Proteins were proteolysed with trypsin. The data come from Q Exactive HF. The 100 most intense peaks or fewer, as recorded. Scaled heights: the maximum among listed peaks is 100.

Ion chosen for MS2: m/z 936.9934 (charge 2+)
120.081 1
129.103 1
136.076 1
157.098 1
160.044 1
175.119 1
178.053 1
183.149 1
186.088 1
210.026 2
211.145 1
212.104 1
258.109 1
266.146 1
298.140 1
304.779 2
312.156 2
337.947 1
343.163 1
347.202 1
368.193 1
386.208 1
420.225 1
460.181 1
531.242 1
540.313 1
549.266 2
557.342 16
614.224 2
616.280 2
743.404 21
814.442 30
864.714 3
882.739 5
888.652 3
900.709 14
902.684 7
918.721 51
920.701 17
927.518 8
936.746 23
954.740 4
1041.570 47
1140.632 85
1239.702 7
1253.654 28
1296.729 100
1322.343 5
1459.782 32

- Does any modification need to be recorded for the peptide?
  No modifications to list.

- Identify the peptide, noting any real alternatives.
  GVEGAYGVVNLAGEPIATR
Match probability: 99%

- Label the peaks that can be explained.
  {"129.103": "a2", "136.076": "imm(Y)", "157.098": "b2", "175.119": "y1", "183.149": "PI-CO internal", "211.145": "PI internal", "258.109": "EGA internal", "343.163": "b4", "347.202": "y3", "540.313": "y5-NH3", "557.342": "y5", "616.280": "b7-H2O", "743.404": "y7", "814.442": "y8", "927.518": "y9", "1041.570": "y10", "1140.632": "y11", "1239.702": "y12", "1296.729": "y13", "1459.782": "y14"}

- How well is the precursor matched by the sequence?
  Calc. m/z 936.9943, error -1.0 ppm.